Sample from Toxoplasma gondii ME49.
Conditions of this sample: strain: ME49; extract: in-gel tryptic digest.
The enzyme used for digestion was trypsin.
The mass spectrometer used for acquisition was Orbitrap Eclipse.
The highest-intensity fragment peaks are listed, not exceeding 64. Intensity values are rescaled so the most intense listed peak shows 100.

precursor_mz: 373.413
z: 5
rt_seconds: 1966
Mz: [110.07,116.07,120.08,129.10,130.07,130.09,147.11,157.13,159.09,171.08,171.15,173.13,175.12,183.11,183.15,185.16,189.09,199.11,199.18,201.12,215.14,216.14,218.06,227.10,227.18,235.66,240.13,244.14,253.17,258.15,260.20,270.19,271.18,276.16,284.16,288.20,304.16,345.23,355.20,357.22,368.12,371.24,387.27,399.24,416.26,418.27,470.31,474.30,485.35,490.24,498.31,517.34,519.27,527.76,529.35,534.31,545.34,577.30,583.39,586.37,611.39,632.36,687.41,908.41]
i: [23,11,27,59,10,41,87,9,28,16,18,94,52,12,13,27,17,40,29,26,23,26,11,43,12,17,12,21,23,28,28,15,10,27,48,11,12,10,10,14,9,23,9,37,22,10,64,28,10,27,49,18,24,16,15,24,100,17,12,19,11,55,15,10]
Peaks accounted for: y1 (147.11) | a4 (470.31) | y1-H2O (129.10) | b4 (498.31) | y1-NH3 (130.09) | b3 (399.24) | y2 (260.20) | a3 (371.24) | imm H (110.07) | b2-NH3 (253.17) | y10 2+ (577.30) | y9 2+ (527.76) | b2 (270.19) | y6 (687.41) | a5 (583.39) | b5 (611.39) | y4 (485.35) | DDH internal (368.12)
Suggested sequence: IREVIVVDDHSDKPIK
Probability: 99%
Chemical formula: C82H139N23O26 | Explained intensity: 32% | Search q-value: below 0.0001 | From protein: Polypeptide n-acetylgalactosaminyltransferase 12, putative (TGME49_258770, A0A125YYQ7) | Location: 183-198 | Taxon: Toxoplasma gondii